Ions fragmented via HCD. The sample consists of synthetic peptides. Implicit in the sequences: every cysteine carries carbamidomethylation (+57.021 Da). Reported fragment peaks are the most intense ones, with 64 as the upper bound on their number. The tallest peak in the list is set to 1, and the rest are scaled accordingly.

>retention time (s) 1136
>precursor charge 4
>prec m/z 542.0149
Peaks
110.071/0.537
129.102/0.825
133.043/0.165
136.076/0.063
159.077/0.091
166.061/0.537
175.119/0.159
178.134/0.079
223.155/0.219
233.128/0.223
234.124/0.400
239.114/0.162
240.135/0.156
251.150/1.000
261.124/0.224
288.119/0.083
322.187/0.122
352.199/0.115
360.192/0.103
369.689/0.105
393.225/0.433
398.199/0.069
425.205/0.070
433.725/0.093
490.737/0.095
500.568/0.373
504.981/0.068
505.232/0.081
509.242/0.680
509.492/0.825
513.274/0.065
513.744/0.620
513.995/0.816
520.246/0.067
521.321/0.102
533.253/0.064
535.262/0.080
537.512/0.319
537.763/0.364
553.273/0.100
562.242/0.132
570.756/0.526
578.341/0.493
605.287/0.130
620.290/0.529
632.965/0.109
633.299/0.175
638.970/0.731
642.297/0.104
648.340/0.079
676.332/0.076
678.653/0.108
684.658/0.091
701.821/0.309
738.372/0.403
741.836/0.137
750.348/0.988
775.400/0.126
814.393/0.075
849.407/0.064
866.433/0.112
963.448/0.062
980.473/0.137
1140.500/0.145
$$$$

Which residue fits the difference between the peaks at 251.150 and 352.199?
The peaks are 101.049 apart, matching threonine (T) with residue mass 101.048.

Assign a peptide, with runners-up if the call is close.
IHTGEKPYVCNQCGKAFR
Confidence: confident, 99%

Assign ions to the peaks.
y1 +R = 175.119; y2 +F = 322.187; y3 +A = 393.225; y4 +K = 521.321; y5 +G = 578.341; y6 +C = 738.372; y6 2+ = 369.689; y7 +Q = 866.433; y8 +N = 980.473; y8 2+ = 490.737; y9 +C = 1140.500; y9 2+ = 570.756; y10 2+ +V = 620.290; y11 2+ +Y = 701.821; y12 2+ +P = 750.348; y12 3+ = 500.568; y13 2+ +K = 814.393; y15 3+ +GE = 605.287; y16 3+ +T = 638.970; y17 3+ +H = 684.658; y17 4+ = 513.744; b2 +IH = 251.150; b3 +T = 352.199; b9 2+ = 513.274; y7-NH3 = 849.407; y7-NH3 2+ = 425.205; y8-NH3 = 963.448; y9-NH3 2+ = 562.242; y12-NH3 2+ = 741.836; b6-H2O = 648.340; a2 = 223.155; p-H2O 4+ = 537.512; p-NH3 4+ = 537.763; internal TG = 159.077; internal PY-CO = 233.128; internal HT = 239.114; internal PY = 261.124; internal TGE = 288.119; internal PYV = 360.192; H immonium = 110.071; C(cam) immonium = 133.043; Y immonium = 136.076; y17 4+ 13C = 513.995